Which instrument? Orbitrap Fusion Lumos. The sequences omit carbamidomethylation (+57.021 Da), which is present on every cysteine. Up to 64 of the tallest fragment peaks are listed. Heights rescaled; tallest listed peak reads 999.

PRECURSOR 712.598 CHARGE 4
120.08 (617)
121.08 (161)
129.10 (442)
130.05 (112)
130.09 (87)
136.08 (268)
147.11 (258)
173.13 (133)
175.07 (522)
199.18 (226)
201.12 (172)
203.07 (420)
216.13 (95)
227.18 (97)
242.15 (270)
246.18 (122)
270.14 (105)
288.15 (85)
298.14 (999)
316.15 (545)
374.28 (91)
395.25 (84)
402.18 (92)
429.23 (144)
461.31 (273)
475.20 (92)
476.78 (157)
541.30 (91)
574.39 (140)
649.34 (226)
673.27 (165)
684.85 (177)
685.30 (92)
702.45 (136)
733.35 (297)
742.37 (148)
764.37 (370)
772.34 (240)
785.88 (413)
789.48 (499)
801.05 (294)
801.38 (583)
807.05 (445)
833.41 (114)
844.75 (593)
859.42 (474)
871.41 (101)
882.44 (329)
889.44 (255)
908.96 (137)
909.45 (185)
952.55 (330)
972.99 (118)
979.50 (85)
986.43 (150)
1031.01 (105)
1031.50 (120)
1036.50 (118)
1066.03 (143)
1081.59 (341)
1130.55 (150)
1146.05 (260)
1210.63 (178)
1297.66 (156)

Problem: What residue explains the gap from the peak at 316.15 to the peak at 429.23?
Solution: The gap comes to 113.08. The residue that fits is leucine or isoleucine (L/I), residue mass 113.08.

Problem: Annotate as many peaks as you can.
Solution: 147.11 [y1 +K]; 246.18 [y2 +V]; 374.28 [y3 +K]; 461.31 [y4 +S]; 574.39 [y5 +L]; 702.45 [y6 +Q]; 789.48 [y7 +S]; 395.25 [y7^2]; 952.55 [y8 +Y]; 476.78 [y8^2]; 1081.59 [y9 +E]; 541.30 [y9^2]; 1210.63 [y10 +E]; 1297.66 [y11 +S]; 649.34 [y11^2]; 684.85 [y12^2 +A]; 742.37 [y13^2 +D]; 785.88 [y14^2 +S]; 859.42 [y15^2 +F]; 908.96 [y16^2 +V]; 972.99 [y17^2 +K]; 1066.03 [y19^2 +AD]; 1146.05 [y20^2 +C]; 764.37 [y20^3]; 807.05 [y21^3 +Q]; 844.75 [y22^3 +L]; 882.44 [y23^3 +L]; 203.07 [b2 +DS]; 316.15 [b3 +L]; 429.23 [b4 +L]; 1130.55 [b10]; 129.10 [y1-H2O]; 130.09 [y1-NH3]; 298.14 [b3-H2O]; 175.07 [a2]; 288.15 [a3]; 173.13 [internal SL-CO]; 199.18 [internal LL-CO]; 201.12 [internal SL]; 216.13 [internal SK]; 227.18 [internal LL]; 242.15 [internal LQ]; 402.18 [internal LQC]; 475.20 [internal CADK]; 120.08 [immonium F]; 136.08 [immonium Y]; 909.45 [y16^2 iso1]

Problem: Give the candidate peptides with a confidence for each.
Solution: DSLLQCADKVFSDASEEYSQLSKVK, probability 0.99

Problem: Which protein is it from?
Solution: Transcriptional repressor ILP1 (ILP1, Q9FNN3), residues 578 to 602.